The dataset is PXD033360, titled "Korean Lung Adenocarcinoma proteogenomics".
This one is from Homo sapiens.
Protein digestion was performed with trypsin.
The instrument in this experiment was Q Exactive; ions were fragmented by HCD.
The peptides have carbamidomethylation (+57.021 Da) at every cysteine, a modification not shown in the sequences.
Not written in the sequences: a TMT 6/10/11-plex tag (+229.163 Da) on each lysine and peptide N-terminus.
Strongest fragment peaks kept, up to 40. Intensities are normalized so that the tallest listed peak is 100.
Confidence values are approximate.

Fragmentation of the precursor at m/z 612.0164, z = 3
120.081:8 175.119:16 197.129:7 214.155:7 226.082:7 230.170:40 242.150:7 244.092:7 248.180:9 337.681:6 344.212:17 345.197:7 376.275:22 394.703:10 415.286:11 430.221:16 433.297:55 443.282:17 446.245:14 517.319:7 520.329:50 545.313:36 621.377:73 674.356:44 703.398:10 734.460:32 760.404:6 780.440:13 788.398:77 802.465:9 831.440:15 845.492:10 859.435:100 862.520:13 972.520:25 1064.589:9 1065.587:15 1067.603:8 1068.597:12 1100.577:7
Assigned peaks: b6 859.435 | b5 788.398 | y4 621.377 | y2 433.297 | y3 520.329 | b4 674.356 | whole tag 230.170 | b3 545.313 | y5 734.460 | b7 972.520 | y1 376.275 | a6 831.440 | b2 446.245 | y6 862.520 | y2-H2O 415.286 | y6-NH3 845.492 | int EN-H2O 226.082 | b8 1100.577 | b1 345.197 | int EN 244.092 | a3 517.319 | int IQ 242.150 | int IQ-CO 214.155 | a5 760.404
Top candidate: DTVENAIQITSGK 0.99
Mods: only the fixed ones
Chemical formula: C73[13C]8H138N18[15N]2O27
Theoretical neutral mass: 1833.0249 Da
Precursor mass error: +1.3 ppm
Share of listed intensity explained: 79%
Protein: Prolyl endopeptidase FAP (FAP, Q12884)
Location: 382-394
Residues whose order the peaks leave open: none